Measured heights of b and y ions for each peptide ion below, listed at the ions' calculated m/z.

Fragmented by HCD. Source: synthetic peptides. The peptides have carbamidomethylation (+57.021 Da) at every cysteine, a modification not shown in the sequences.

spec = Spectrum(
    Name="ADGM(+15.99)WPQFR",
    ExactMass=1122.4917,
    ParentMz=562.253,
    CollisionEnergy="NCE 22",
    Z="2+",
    mass_to_charge=[175.119,187.071,244.093,274.153,322.187,367.193,391.128,440.710,450.246,469.221,526.735,547.299,577.208,674.260,733.378,802.319,880.413,937.435,949.387,1052.462],
    RelativeIntensity=[6,4,6,1,7,2,21,5,5,16,6,100,21,1,39,2,1,6,2,1],
    annotation=["y1+","b2+","b3+","y4++","y2+","y5++","b4+","y6++","y3+","y7++","y8++","y4+","b5+","b6+","y5+","b7+","y6+","y7+","b8+","y8+"]
)

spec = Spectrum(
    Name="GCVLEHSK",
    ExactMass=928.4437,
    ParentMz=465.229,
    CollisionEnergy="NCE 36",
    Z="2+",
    mass_to_charge=[147.113,218.059,234.145,317.128,371.204,500.246,613.330,712.399],
    RelativeIntensity=[47,100,36,18,71,36,66,49],
    annotation=["y1+","b2+","y2+","b3+","y3+","y4+","y5+","y6+"]
)

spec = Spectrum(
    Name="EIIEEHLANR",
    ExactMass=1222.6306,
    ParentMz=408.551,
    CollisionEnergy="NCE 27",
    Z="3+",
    mass_to_charge=[175.119,243.134,289.162,305.675,360.199,370.196,434.717,473.283,491.259,547.801,610.342,739.385,868.427],
    RelativeIntensity=[5,15,6,44,37,28,90,36,100,3,18,15,8],
    annotation=["y1+","b2+","y2+","y5++","y3+","y6++","y7++","y4+","y8++","y9++","y5+","y6+","y7+"]
)